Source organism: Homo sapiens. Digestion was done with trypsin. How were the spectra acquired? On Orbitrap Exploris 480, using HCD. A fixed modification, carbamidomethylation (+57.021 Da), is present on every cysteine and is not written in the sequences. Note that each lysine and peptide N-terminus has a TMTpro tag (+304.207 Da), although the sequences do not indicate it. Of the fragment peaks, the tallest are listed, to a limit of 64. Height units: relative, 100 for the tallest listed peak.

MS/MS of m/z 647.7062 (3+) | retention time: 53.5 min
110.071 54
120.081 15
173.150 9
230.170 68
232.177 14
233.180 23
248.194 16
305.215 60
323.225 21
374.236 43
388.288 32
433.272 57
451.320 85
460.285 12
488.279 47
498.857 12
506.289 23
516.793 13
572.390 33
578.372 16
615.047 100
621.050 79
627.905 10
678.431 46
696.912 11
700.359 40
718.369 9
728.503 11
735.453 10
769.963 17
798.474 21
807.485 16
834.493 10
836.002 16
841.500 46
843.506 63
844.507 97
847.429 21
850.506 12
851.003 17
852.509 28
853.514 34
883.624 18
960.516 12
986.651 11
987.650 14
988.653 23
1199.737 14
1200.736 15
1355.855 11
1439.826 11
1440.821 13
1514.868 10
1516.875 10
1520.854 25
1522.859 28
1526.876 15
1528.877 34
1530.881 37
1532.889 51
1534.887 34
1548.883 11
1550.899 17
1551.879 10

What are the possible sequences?
- S[Phospho]NPDFLKK (prob. 0.99)

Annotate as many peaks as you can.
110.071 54 unknown
120.081 15 imm. F
173.150 9 unknown
230.170 68 unknown
232.177 14 unknown
233.180 23 unknown
248.194 16 unknown
305.215 60 cleaved tag
323.225 21 unknown
374.236 43 unknown
388.288 32 unknown
433.272 57 unknown
451.320 85 y1
460.285 12 unknown
488.279 47 b2-H3PO4
498.857 12 y3++
506.289 23 unknown
516.793 13 unknown
572.390 33 y4++
578.372 16 unknown
615.047 100 precursor-H3PO4+++
621.050 79 unknown
627.905 10 unknown
678.431 46 y6++
696.912 11 b7-H3PO4++
700.359 40 b4-H3PO4
718.369 9 unknown
728.503 11 unknown
735.453 10 y7++
769.963 17 unknown
798.474 21 unknown
807.485 16 unknown
834.493 10 unknown
836.002 16 unknown
841.500 46 unknown
843.506 63 unknown
844.507 97 unknown
847.429 21 b5-H3PO4
850.506 12 unknown
851.003 17 unknown
852.509 28 unknown
853.514 34 unknown
883.624 18 y2
960.516 12 b6-H3PO4
986.651 11 unknown
987.650 14 unknown
988.653 23 unknown
1199.737 14 unknown
1200.736 15 unknown
1355.855 11 y6
1439.826 11 unknown
1440.821 13 unknown
1514.868 10 unknown
1516.875 10 unknown
1520.854 25 unknown
1522.859 28 unknown
1526.876 15 unknown
1528.877 34 unknown
1530.881 37 unknown
1532.889 51 unknown
1534.887 34 unknown
1548.883 11 unknown
1550.899 17 unknown
1551.879 10 unknown

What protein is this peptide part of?
Myosin phosphatase Rho-interacting protein (MPRIP, Q6WCQ1), residues 993 to 1000.